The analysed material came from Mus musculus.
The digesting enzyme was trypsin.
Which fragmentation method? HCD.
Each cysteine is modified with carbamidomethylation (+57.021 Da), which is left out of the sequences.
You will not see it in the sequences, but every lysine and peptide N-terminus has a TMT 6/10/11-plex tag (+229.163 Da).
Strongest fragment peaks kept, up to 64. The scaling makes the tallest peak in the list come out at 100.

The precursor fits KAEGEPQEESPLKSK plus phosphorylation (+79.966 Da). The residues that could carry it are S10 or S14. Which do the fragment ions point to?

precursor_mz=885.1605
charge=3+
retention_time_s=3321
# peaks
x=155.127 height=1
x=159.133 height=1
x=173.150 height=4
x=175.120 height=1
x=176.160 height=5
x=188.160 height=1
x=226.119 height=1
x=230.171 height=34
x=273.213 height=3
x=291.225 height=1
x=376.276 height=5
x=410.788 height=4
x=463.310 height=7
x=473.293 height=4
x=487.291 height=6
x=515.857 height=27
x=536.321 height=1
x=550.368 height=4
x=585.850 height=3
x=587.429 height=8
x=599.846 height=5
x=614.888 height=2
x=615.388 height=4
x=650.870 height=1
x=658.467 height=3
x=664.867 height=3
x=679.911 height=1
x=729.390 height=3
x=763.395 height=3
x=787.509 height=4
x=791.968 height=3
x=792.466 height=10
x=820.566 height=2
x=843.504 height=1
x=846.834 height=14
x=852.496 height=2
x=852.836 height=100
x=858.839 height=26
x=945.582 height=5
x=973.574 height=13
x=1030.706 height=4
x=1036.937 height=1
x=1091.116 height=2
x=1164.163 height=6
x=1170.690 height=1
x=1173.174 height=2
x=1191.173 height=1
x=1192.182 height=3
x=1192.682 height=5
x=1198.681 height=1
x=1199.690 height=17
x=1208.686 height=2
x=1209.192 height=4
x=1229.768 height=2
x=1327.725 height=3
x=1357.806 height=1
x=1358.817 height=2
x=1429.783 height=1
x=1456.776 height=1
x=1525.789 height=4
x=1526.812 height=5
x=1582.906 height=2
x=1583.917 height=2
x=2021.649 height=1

Modification site S10, peptide KAEGEPQEES(+79.97)PLKSK. When tested against y2 at 463.310, y5^2+ at 515.857 and y5 at 1030.706, the placement at S10 holds and the placement at S14 does not.

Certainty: high, 99%
Ion assignments: 230.17 (cleaved tag); 515.86 (y5^2+); 973.57 (b5); 587.43 (b1); 463.31 (y2); 487.29 (b5^2+); 945.58 (a5); 376.28 (y1); 599.85 (b7^2+); 787.51 (b3); 1525.79 (b10-H3PO4); 1030.71 (y5); 410.79 (y3^2+); 550.37 (y6-H3PO4^2+); 1327.73 (b8); 763.40 (b10-H3PO4^2+); 658.47 (b2); 791.97 (y10-H3PO4^2+); 614.89 (y7-H3PO4^2+); 820.57 (y3); 852.50 (precursor-H3PO4^3+); 1358.82 (y8-H3PO4 isotope); 1357.81 (y8-H3PO4); 1456.78 (b9); 1198.68 (b7); 1170.69 (a7)